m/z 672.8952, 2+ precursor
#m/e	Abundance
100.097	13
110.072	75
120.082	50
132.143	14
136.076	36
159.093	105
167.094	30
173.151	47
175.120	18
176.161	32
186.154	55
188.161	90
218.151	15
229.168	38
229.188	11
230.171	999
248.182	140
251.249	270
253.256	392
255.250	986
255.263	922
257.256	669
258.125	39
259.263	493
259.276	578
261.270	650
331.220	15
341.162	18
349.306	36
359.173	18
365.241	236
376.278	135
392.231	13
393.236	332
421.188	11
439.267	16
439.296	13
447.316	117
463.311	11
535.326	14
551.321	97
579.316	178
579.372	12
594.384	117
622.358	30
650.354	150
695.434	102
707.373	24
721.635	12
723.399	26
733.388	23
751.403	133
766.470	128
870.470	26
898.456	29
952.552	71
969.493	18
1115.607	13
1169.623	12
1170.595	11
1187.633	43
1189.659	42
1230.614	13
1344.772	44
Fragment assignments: 376.278 is y1 +K(tmt); 447.316 is y2 +A; 594.384 is y3 +F; 695.434 is y4 +T; 766.470 is y5 +A; 952.552 is y6 +W; 393.236 is b1 +(tmt)-Y; 579.316 is b2 +W; 650.354 is b3 +A; 751.403 is b4 +T; 733.388 is b4-H2O; 365.241 is a1; 551.321 is a2; 622.358 is a3; 1344.772 is parent; 341.162 is int. WAT-H2O; 359.173 is int. WAT; 120.082 is imm(F); 136.076 is imm(Y); 159.093 is imm(W); 230.171 is tag ion
Putative peptide: (tmt)-YWATFAK(tmt), probability 0.99
Formula: C61[13C]8H99N11[15N]2O14
Precursor mass error: +8.5 ppm
Intensity explained: 34%
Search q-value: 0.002
Species: Mytilus galloprovincialis
Observed mass: 1343.776 Da

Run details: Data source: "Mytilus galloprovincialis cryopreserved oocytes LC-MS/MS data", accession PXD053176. In terms of species, the sample is from Mytilus galloprovincialis. Sample details: material: oocytes; multiplexed conditions: seawater control, DMSO 1.5 M, ethylene glycol 1.5 M, each cryoprotectant with flash freezing or monitored slow freezing; fraction: 8. The proteins had been digested by trypsin. MS used: LTQ Orbitrap Elite.